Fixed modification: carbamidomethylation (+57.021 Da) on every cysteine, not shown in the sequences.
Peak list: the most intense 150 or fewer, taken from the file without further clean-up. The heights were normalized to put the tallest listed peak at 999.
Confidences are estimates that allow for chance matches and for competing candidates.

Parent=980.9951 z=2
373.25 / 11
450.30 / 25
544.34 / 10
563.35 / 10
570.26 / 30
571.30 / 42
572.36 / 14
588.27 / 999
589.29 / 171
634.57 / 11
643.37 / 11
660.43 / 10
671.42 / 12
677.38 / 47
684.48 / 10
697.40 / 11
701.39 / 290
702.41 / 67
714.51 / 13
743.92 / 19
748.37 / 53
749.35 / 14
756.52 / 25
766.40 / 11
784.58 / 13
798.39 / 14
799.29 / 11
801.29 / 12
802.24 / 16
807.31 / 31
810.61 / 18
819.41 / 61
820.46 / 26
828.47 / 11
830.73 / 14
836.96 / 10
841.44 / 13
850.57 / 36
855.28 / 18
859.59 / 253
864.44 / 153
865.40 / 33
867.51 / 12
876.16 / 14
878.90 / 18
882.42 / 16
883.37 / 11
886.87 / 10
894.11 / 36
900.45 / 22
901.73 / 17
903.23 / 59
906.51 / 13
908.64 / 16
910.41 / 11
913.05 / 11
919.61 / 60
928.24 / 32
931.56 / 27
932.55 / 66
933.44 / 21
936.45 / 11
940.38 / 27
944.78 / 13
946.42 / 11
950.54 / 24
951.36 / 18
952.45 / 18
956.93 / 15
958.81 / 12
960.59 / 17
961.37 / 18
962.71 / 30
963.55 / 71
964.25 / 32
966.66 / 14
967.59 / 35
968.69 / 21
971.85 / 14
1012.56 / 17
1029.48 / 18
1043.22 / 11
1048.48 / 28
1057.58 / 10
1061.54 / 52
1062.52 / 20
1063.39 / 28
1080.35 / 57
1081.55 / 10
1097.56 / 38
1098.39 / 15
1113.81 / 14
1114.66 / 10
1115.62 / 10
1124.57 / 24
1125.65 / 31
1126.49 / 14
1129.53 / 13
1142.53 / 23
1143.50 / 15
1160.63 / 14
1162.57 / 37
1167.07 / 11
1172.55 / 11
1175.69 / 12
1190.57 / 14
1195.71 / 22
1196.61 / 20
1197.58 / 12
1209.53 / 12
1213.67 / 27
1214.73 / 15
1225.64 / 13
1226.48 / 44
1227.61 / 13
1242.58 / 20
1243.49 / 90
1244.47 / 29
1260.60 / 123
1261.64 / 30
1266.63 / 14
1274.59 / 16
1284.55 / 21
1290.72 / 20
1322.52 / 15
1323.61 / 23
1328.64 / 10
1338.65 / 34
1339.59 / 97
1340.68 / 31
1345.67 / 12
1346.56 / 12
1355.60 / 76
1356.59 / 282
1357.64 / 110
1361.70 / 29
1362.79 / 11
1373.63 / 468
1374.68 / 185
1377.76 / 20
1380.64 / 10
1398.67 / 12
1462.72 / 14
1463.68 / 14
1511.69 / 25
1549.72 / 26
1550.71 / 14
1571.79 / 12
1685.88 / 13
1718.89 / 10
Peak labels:
y5-H2O: 570.26
y5-NH3: 571.30
y5-NH3 M+1: 572.36
y5: 588.27
y5 M+1: 589.29
y6: 701.39
y6 M+1: 702.41
y7: 864.44
y7 M+1: 865.40
y9: 1048.48
b10: 1097.56
b10 M+1: 1098.39
y10: 1162.57
b11-NH3: 1243.49
b11-NH3 M+1: 1244.47
b11: 1260.60
b11 M+1: 1261.64
b12-H2O: 1355.60
b12-NH3: 1356.59
b12-NH3 M+1: 1357.64
b12: 1373.63
b12 M+1: 1374.68
y12: 1377.76
Match: NLNQNSQNALYIPTNTR 99%
Modified residues: none | Error: -0.3 ppm | Explained intensity: 54% | Order not shown by the fragments: N1-N5, S6-Q7, A9-L10, P13-R17

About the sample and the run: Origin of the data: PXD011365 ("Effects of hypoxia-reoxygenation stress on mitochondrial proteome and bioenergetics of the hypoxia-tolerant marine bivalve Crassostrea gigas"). The biological source of the sample is Magallana gigas. Conditions of this sample: material: gill mitochondria; extract: phosphoprotein-enriched mitochondrial proteins. The digest was prepared with trypsin. The fragment scans are low resolution (about ±0.5 m/z).